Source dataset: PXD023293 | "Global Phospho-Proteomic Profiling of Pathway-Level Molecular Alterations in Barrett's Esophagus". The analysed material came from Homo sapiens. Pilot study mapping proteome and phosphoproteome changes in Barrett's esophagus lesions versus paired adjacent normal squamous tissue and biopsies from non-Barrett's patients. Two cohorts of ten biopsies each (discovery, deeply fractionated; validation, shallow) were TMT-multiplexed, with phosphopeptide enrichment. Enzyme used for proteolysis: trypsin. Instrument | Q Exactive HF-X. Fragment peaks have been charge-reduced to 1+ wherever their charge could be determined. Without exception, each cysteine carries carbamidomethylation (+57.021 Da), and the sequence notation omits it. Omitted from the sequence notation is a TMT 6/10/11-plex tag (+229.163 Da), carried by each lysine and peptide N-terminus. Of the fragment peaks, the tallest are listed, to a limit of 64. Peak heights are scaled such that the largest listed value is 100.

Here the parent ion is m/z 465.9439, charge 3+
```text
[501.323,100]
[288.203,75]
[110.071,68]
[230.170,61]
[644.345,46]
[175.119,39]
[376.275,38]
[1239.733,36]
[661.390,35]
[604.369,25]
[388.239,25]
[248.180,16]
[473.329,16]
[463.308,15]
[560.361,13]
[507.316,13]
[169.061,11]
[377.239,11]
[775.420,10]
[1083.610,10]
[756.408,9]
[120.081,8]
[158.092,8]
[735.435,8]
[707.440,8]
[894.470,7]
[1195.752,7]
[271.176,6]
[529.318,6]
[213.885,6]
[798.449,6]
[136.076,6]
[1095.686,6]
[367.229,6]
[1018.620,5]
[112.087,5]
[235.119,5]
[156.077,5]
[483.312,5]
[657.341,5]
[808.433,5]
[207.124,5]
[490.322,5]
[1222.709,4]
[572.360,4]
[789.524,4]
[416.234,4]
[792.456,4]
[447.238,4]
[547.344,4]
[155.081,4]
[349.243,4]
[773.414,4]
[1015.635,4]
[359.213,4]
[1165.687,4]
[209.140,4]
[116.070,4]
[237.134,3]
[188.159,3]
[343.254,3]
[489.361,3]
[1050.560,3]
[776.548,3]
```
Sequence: ASLPHGPMK
Probability correct: 99%
PTMs: only the fixed ones | Elemental formula: C57[13C]8H108N14[15N]2O15S | Error: -0.8 ppm | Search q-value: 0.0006 | Protein's organism: Homo sapiens | Neutral mass: 1394.810 Da | Residues the ladder does not order: A1-S2
Interpreted peaks:
```text
[501.323,100] b3
[288.203,75] ?
[110.071,68] H immonium
[230.170,61] intact tag
[644.345,46] ?
[175.119,39] ?
[376.275,38] y1
[1239.733,36] ?
[661.390,35] y4
[604.369,25] y3
[388.239,25] b2
[248.180,16] ?
[473.329,16] a3
[463.308,15] ?
[560.361,13] ?
[507.316,13] y2
[169.061,11] ?
[377.239,11] ?
[775.420,10] ?
[1083.610,10] ?
[756.408,9] ?
[120.081,8] ?
[158.092,8] ?
[735.435,8] b5
[707.440,8] a5
[894.470,7] ?
[1195.752,7] ?
[271.176,6] ?
[529.318,6] ?
[213.885,6] ?
[798.449,6] y5
[136.076,6] ?
[1095.686,6] ?
[367.229,6] ?
[1018.620,5] ?
[112.087,5] ?
[235.119,5] ?
[156.077,5] ?
[483.312,5] b3-H2O
[657.341,5] ?
[808.433,5] ?
[207.124,5] ?
[490.322,5] ?
[1222.709,4] ?
[572.360,4] ?
[789.524,4] ?
[416.234,4] ?
[792.456,4] b6
[447.238,4] ?
[547.344,4] ?
[155.081,4] ?
[349.243,4] ?
[773.414,4] ?
[1015.635,4] ?
[359.213,4] b5-H2O^2
[1165.687,4] ?
[209.140,4] ?
[116.070,4] ?
[237.134,3] ?
[188.159,3] ?
[343.254,3] ?
[489.361,3] ?
[1050.560,3] ?
[776.548,3] ?
```